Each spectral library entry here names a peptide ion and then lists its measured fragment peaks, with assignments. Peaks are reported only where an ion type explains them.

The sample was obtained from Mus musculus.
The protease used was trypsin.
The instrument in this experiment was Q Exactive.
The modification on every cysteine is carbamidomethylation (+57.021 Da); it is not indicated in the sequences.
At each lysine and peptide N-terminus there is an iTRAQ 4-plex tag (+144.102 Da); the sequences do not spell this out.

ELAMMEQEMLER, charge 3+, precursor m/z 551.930
101.071/122 [Q immonium]
102.055/246 [E immonium]
104.053/429 [M immonium]
145.108/93 [whole tag]
158.092/116 [y1-NH3]
175.119/643 [y1]
274.151/129 [b1]
304.161/146 [y2]
387.236/183 [b2]
417.245/176 [y3]
458.273/999 [b3]
548.285/334 [y4]
561.319/132 [a4]
589.313/666 [b4]
677.328/308 [y5]
720.354/123 [b5]
788.361/117 [y6-NH3]
805.387/193 [y6]
Assignment confidence: very high, 99%

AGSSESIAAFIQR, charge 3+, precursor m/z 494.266
102.055/131 [E immonium]
120.081/577 [F immonium]
145.109/223 [whole tag]
175.119/431 [y1]
286.151/184 [y2-NH3]
290.150/117 [int(AAF)]
303.177/215 [y2]
360.199/154 [b3]
416.261/356 [y3]
429.221/173 [b4-H2O]
447.232/178 [b4]
563.330/572 [y4]
576.275/503 [b5]
634.367/827 [y5]
635.311/132 [a6]
645.296/888 [b6-H2O]
663.307/943 [b6]
705.404/999 [y6]
758.379/121 [b7-H2O]
776.391/118 [b7]
Assignment confidence: very high, 99%

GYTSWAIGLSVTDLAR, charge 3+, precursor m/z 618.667
143.118/111 [int(IG-CO)]
159.092/168 [W immonium]
171.113/67 [int(IG)]
175.119/258 [y1]
201.123/57 [int(LS)]
229.129/59 [y2-NH3]
246.156/64 [y2]
342.214/56 [y3-NH3]
359.240/525 [y3]
365.193/122 [b2]
438.247/60 [a3]
448.231/103 [b3-H2O]
466.241/145 [b3]
474.267/170 [y4]
535.263/305 [b4-H2O]
553.274/377 [b4]
575.314/560 [y5]
674.383/363 [y6]
711.357/256 [a5]
721.343/353 [b5-H2O]
739.353/349 [b5]
761.415/999 [y7]
792.380/206 [b6-H2O]
810.390/817 [b6]
874.498/205 [y8]
913.512/92 [y9-H2O]
923.474/106 [b7]
931.520/932 [y9]
980.496/169 [b8]
1044.605/120 [y10]
Assignment confidence: very high, 99%